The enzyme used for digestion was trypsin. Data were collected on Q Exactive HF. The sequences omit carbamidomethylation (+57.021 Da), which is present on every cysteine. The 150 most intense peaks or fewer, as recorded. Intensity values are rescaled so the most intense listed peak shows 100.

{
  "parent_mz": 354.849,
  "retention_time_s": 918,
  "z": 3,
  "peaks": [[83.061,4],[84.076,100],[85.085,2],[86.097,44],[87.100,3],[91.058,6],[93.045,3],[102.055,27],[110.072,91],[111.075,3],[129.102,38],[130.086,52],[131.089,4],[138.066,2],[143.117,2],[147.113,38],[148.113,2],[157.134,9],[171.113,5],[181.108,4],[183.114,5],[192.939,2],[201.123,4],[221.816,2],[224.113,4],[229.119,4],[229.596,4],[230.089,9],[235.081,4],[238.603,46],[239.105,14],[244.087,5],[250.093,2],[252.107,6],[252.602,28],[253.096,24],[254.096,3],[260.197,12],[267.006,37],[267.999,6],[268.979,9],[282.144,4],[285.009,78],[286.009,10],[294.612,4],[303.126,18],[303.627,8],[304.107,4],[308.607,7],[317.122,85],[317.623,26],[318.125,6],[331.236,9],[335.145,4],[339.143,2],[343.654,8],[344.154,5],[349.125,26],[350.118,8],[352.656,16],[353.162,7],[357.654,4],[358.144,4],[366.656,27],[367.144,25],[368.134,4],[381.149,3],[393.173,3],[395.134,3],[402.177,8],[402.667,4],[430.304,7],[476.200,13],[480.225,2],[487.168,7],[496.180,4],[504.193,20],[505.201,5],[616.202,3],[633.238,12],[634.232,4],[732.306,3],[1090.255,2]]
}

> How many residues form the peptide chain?
Number of residues: 9.

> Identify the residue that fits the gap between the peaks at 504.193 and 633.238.
Here the gap is 129.045, a match for glutamate (E) with its residue mass of 129.043.

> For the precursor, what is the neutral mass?
The calculation (m/z − 1.00728) × 3 returns 1061.525 Da.

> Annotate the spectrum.
147.113 -> y1+; 260.197 -> y2+; 331.236 -> y3+; 430.304 -> y4+; 253.096 -> b2+; 504.193 -> b4+; 252.602 -> b4++; 633.238 -> b5+; 317.122 -> b5++; 732.306 -> b6+; 366.656 -> b6++; 402.177 -> b7++; 129.102 -> y1-H2O+; 130.086 -> y1-NH3+; 235.081 -> b2-H2O+; 349.125 -> b3-H2O+; 487.168 -> b4-NH3+; 244.087 -> b4-NH3++; 616.202 -> b5-NH3+; 308.607 -> b5-NH3++; 357.654 -> b6-H2O++; 358.144 -> b6-NH3++; 393.173 -> b7-H2O++; 339.143 -> a3+; 476.200 -> a4+; 143.117 -> int VA-CO; 171.113 -> int VA; 201.123 -> int EV-CO; 224.113 -> int NH-CO; 229.119 -> int EV; 252.107 -> int NH; 381.149 -> int NHE; 496.180 -> int DNHE; 86.097 -> imm(L/I); 102.055 -> imm(E); 110.072 -> imm(H); 87.100 -> imm(L/I) iso1; 111.075 -> imm(H) iso1; 131.089 -> y1-NH3+ iso1; 254.096 -> b2+ iso1; 317.623 -> b5++ iso1; 318.125 -> b5++ iso2; 505.201 -> b4+ iso1

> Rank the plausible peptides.
HDNHEVAIK - 99%

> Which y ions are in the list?
y1, y2, y3 and y4.

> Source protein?
NADH oxidase (nox, A0A0H2UQZ4, Streptococcus pneumoniae), residues 382 to 390.

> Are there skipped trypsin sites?
None present.